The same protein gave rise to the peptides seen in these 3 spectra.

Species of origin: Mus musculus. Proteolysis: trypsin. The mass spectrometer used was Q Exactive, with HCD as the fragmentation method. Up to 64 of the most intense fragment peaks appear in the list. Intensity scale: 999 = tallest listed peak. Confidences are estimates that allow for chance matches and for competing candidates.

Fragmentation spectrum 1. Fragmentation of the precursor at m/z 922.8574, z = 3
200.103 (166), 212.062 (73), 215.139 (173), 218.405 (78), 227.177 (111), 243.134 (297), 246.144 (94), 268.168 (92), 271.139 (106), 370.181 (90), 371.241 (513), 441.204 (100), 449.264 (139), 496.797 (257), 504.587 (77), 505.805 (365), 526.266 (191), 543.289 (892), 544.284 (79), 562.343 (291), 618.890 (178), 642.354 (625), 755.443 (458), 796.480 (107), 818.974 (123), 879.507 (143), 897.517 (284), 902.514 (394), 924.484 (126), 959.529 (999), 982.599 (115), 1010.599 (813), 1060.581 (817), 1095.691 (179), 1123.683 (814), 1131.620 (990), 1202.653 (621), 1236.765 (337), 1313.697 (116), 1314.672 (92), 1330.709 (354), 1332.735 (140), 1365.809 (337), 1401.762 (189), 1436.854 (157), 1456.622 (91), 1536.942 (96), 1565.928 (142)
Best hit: GLLRPSTATLLLEAQAATGFLVD[+57.0215]PVR
Est. probability: 90%
Also possible: none found
Ion assignments:
200.103  int. AQ
215.139  int. TL
227.177  int. LL
243.134  int. LE
271.139  int. AQA
371.241  y3
449.264  b9 2+
496.797  b10-H2O 2+
505.805  b10 2+
526.266  y4-NH3
543.289  y4
562.343  b11 2+
618.890  b12 2+
642.354  y5
755.443  y6
796.480  b8
879.507  b9-H2O
897.517  b9
902.514  y7
959.529  y8
1010.599  b10
1060.581  y9
1095.691  a11
1123.683  b11
1131.620  y10
1202.653  y11
1236.765  b12
1313.697  y12-NH3
1330.709  y12
1365.809  b13
1401.762  y13
1436.854  b14

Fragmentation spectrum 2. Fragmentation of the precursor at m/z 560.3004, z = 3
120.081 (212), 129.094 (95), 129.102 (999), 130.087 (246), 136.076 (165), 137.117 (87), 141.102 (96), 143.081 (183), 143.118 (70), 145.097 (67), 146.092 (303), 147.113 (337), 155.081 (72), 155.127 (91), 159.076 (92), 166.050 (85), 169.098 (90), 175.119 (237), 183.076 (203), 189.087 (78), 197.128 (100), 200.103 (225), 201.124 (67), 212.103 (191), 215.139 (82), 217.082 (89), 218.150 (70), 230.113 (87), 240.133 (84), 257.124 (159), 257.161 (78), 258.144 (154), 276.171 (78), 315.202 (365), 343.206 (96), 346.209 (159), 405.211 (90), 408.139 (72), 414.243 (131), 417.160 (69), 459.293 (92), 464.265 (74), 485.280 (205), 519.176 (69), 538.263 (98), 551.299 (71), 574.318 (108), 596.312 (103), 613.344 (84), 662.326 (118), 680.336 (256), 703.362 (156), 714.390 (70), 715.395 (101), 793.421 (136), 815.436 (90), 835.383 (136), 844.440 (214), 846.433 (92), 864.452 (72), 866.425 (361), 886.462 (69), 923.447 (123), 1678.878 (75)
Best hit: AALAHSEIATTQAASTK[+8.0142]
Est. probability: 99%
Also possible: none found
Ion assignments:
137.117  y1-H2O
143.081  b2
155.127  y1
212.103  int. AAS-H2O
230.113  int. AAS
343.206  y3
414.243  y4
464.265  b5
485.280  y5
551.299  b6
596.312  y6-NH3
613.344  y6
662.326  b7-H2O
680.336  b7
703.362  b15-H2O 2+
714.390  y7
793.421  b8
815.436  y8
846.433  b9-H2O
864.452  b9
886.462  y9
1678.878  precursor

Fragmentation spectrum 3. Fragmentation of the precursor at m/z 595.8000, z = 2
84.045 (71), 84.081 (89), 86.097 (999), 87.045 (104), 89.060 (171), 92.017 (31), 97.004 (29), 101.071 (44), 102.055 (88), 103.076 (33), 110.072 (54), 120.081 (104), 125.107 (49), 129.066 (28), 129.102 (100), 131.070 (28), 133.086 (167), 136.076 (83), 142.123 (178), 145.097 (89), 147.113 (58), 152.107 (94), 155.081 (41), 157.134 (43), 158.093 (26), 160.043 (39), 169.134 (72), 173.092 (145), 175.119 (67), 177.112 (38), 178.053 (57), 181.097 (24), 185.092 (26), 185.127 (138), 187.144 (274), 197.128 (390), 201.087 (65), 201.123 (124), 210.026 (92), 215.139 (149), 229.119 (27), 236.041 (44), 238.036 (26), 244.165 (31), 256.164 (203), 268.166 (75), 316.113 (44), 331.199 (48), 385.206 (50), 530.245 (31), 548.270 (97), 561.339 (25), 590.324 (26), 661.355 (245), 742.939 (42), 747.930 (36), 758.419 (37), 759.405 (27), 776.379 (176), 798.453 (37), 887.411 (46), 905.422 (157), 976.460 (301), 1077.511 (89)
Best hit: LTAEDLYEAR[+10.0083]
Est. probability: 99%
Also possible: none found
Ion assignments:
84.045  immonium E-H2O
86.097  immonium L/I
102.055  immonium E
136.076  immonium Y
145.097  int. TA-CO
155.081  int. TA-H2O
173.092  int. TA
185.127  y1
187.144  a2
197.128  b2-H2O
201.087  int. AE
201.123  int. DL-CO
215.139  b2
229.119  int. DL
256.164  y2
268.166  b3-H2O
316.113  int. AED
385.206  y3
530.245  b5
548.270  y4
661.355  y5
776.379  y6
887.411  y7-H2O
905.422  y7
976.460  y8
1077.511  y9

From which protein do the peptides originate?
Plectin (Plec, Q9QXS1).